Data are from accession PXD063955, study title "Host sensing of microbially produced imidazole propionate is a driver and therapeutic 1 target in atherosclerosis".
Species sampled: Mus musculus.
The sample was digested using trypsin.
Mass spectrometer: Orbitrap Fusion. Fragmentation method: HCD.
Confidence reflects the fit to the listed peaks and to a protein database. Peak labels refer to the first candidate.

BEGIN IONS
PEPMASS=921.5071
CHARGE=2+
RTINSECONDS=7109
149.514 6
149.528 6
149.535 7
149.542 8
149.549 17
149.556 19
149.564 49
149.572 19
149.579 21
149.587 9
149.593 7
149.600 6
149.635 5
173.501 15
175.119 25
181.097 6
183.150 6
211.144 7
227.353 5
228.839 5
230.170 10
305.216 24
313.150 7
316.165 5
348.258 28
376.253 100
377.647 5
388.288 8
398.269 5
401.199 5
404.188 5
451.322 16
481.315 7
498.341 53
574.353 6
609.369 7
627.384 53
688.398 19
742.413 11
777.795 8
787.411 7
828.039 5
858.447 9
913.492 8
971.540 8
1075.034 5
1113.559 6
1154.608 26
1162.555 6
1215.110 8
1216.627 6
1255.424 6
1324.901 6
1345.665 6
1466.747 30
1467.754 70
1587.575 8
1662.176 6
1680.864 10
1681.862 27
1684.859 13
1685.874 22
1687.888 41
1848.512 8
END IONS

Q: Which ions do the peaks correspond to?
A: 175.119 (y1), 305.216 (whole tag), 313.150 (PTN internal), 348.258 (a1), 376.253 (b1), 481.315 (y4-NH3), 498.341 (y4), 574.353 (b3), 609.369 (y5-H2O), 627.384 (y5), 688.398 (b4), 742.413 (y6), 1154.608 (y10), 1466.747 (y13)

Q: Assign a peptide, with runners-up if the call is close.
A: (tmtpro)-APTNPSVEDEPLLR
Assignment confidence: fairly confident